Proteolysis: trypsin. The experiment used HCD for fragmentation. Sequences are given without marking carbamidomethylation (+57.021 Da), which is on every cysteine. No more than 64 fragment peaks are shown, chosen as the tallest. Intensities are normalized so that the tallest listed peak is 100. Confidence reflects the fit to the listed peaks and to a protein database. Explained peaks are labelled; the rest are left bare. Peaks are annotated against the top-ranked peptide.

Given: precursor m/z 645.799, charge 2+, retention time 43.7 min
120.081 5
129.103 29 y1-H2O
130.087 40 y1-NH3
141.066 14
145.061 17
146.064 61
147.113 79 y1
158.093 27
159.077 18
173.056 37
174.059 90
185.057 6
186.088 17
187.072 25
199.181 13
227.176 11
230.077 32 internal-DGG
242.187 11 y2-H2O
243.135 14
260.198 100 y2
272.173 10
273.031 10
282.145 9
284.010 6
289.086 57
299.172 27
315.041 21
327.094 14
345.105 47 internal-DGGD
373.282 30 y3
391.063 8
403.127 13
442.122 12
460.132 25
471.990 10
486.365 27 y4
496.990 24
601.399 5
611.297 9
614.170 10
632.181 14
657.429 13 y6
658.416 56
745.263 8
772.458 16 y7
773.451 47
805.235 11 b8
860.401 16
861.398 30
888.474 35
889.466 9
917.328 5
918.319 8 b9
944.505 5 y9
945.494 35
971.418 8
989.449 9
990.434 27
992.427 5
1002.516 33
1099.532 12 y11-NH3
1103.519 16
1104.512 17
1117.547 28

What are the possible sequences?
  [Carbamyl]-MDGGDDGNLIIK: 90%

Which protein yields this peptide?
PSME3-interacting protein (PSME3IP1, Q9GZU8), residues 1 to 12.